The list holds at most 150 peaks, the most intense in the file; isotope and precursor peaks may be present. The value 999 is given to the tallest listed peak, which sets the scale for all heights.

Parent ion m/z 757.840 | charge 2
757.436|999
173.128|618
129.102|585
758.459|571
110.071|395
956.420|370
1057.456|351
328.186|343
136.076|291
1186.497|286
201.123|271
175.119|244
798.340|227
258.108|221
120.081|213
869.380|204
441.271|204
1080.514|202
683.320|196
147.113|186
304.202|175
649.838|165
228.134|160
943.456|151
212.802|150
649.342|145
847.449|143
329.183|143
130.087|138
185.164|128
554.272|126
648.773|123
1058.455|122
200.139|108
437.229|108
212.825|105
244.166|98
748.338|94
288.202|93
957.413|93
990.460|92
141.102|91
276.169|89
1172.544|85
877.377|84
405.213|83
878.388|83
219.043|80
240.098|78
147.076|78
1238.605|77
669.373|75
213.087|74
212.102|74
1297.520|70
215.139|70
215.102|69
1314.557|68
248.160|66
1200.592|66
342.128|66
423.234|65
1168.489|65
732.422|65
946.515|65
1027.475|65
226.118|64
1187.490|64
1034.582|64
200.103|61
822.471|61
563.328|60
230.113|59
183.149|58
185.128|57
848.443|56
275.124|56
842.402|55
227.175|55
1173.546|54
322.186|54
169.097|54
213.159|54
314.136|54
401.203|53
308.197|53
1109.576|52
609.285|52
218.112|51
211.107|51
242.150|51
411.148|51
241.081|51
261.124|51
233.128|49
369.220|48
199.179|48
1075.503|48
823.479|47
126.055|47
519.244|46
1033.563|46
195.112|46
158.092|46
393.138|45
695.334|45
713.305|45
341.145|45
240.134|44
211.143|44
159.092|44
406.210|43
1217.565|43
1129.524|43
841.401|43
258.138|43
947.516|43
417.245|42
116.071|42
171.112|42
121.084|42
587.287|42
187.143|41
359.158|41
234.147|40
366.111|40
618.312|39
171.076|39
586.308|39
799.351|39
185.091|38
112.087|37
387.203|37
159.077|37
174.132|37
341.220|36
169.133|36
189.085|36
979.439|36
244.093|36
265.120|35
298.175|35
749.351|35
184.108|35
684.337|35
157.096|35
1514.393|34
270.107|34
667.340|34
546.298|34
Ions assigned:
175.12 y1 +R
322.19 y2 +F
423.23 y3 +T
554.27 y4 +M
683.32 y5 +E
798.34 y6 +D
869.38 y7 +A
956.42 y8 +S
1057.46 y9 +T
1186.50 y10 +E
1314.56 y11 +Q
201.12 b2 +SL
329.18 b3 +Q
158.09 y1-NH3
406.21 y3-NH3
1168.49 y10-H2O
1297.52 y11-NH3
648.77 y11-H2O++
173.13 a2
341.15 int. QET-H2O
359.16 int. QET
112.09 immonium R-NH3
120.08 immonium F
121.08 immonium F M+1
174.13 a2 M+1
1058.46 y9 M+1
Sequence: SLQETSADEMTFR (confident, 99%)
Cleavages seen: 11 of 12 | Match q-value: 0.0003 | Protein match: Ermin (ERMN, A0A8I3WEY0) | Organism: Callithrix jacchus | Precursor neutral mass: 1513.665 Da | Stretches of unproven order: S1-L2

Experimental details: Species in the dataset: Callithrix jacchus and Mus musculus. Sample details: health: normal; time: adult; extract: postsynaptic density fraction. The proteins underwent trypsin digestion. Setup: Q Exactive HF-X, HCD.